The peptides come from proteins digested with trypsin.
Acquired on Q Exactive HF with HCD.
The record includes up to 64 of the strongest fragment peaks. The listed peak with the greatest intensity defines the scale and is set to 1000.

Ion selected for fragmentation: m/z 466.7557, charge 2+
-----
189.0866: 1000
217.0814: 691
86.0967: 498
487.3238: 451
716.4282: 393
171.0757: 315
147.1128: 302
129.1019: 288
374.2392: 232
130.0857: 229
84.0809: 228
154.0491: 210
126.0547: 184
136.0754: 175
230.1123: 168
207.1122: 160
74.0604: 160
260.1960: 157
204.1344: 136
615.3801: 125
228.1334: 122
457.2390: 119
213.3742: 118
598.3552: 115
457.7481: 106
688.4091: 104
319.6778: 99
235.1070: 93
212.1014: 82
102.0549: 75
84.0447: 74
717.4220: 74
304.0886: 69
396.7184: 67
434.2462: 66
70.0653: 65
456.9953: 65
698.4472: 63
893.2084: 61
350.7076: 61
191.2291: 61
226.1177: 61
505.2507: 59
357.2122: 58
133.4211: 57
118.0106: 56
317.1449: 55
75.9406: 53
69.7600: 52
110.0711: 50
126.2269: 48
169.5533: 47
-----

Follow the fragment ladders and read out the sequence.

The uncharged mass of the precursor at m/z 466.7557 (2+) is 931.497 Da.

y-ion ladder, read starting at the C-terminus, from H2O plus a proton (19.018):
y1 147.1128: +128.0950 = K
y2 260.1960: +113.0832 = L/I
y3 374.2392: +114.0432 = N
y4 487.3238: +113.0846 = L/I
y5 615.3801: +128.0563 = Q
y6 716.4282: +101.0481 = T
MH+ - last y ion: 216.08 = a mass that would fit C + L/I, or D + T, or E + S

Reading, N- to C-terminus: <216.08>TQLNLK (unresolved stretches are given as masses). Mass does not tell L from I, so L stands for either.

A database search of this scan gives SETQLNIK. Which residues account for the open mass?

216.08: SE, 216.075 by calculation
Its calculated mass is 931.497 Da, and the precursor gives 931.497.

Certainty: 99%
Marked peaks:
147.1128,y1
260.1960,y2
374.2392,y3
487.3238,y4
615.3801,y5
716.4282,y6
217.0814,b2
129.1019,y1-H2O
130.0857,y1-NH3
357.2122,y3-NH3
598.3552,y5-NH3
189.0866,a2
457.7481,p-H2O++
212.1014,int TQ-H2O
228.1334,int LN
230.1123,int TQ
457.2390,int TQLN
74.0604,Imm-T
84.0447,Imm-E-H2O
84.0809,Imm-K-NH3
86.0967,Imm-L/I
102.0549,Imm-E